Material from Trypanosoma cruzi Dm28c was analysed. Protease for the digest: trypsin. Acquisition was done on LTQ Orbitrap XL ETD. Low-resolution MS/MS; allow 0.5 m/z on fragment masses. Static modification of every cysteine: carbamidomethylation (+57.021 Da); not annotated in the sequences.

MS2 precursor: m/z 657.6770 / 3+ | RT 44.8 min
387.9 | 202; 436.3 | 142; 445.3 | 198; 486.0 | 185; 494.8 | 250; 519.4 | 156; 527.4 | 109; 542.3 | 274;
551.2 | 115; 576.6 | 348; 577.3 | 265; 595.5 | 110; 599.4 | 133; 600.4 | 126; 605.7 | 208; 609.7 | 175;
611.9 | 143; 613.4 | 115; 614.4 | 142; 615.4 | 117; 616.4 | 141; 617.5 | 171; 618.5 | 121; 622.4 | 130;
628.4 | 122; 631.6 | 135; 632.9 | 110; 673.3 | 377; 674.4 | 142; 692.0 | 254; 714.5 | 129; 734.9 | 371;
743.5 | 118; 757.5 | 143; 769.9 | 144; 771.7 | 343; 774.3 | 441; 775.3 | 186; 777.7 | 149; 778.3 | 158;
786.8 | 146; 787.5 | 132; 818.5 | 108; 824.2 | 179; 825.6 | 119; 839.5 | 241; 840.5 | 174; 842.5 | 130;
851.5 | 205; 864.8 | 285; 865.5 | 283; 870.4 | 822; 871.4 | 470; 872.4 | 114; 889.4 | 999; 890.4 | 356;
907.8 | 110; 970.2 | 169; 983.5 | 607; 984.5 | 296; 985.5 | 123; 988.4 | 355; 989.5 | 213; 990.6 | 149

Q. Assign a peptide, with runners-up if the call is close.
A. GVLEKDDIIVDTGNAHFK
Assignment confidence: very strong

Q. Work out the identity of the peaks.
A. y5 at 616.4, y6 at 673.3, y7 at 774.3, y8 at 889.4, y9 at 988.4, y9++ at 494.8, y10++ at 551.2, y14++ at 786.8, y15++ at 851.5, b8 at 870.4, b9 at 983.5, b16++ at 839.5, y6 M+1 at 674.4, y7 M+1 at 775.3, b8 M+1 at 871.4, y8 M+1 at 890.4, b9 M+1 at 984.5, y9 M+1 at 989.5

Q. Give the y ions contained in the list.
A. y5, y6, y7, y8, y9, y10, y14 and y15.